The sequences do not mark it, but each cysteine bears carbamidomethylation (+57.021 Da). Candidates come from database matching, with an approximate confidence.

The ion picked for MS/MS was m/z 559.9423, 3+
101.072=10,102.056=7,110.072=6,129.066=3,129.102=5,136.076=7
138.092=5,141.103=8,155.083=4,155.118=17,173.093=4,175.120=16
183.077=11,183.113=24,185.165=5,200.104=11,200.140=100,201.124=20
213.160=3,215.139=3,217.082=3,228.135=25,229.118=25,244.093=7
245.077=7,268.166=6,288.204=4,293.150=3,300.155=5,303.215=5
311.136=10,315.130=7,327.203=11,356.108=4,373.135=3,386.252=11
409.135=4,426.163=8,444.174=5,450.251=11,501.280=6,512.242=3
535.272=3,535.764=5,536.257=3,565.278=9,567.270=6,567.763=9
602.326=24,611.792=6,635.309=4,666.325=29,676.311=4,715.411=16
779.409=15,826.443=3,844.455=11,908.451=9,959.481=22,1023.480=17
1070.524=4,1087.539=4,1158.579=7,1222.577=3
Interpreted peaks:
m/z 175.120: y1 +R
m/z 303.215: y2 +K
m/z 450.251: y3 +M[Oxidation]
m/z 565.278: y4 +D
m/z 666.325: y5 +T
m/z 779.409: y6 +I
m/z 908.451: y7 +E
m/z 1023.480: y8 +D
m/z 512.242: y8^2+
m/z 1222.577: y10 +AQ
m/z 611.792: y10^2+
m/z 676.311: y11^2+ +E
m/z 228.135: b2 +NL
m/z 327.203: b3 +V
m/z 386.252: y3-CH4SO
m/z 501.280: y4-CH4SO
m/z 602.326: y5-CH4SO
m/z 715.411: y6-CH4SO
m/z 844.455: y7-CH4SO
m/z 959.481: y8-CH4SO
m/z 1087.539: y9-CH4SO
m/z 567.270: y9-H2O^2+
m/z 567.763: y9-NH3^2+
m/z 1158.579: y10-CH4SO
m/z 200.140: a2
m/z 185.165: internal-LV-CO
m/z 200.104: internal-AQ
m/z 201.124: internal-VE-CO
m/z 213.160: internal-LV
m/z 215.139: internal-IT
m/z 217.082: internal-TD
m/z 229.118: internal-VE
m/z 244.093: internal-QD
m/z 245.077: internal-DE
m/z 300.155: internal-VEA
m/z 315.130: internal-AQD
m/z 373.135: internal-QDE
m/z 444.174: internal-EAQD
m/z 101.072: imm(Q)
m/z 102.056: imm(E)
Best hit: NLVEAQDEITDM[Oxidation]KR
Confidence: 99%
Monoisotopic mass: 1676.8039 Da
Precursor error: +0.7 ppm
Cleavages seen: 11 of 13
Observed mass: 1676.805 Da
Order not fixed by the main ion series: N1-L2, A5-Q6

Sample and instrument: Organism: Homo sapiens. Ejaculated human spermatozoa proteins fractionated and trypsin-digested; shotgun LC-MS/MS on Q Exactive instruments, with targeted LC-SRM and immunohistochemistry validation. The sample: material: ejaculated spermatozoa. The digest was prepared with trypsin. Which fragmentation method? HCD.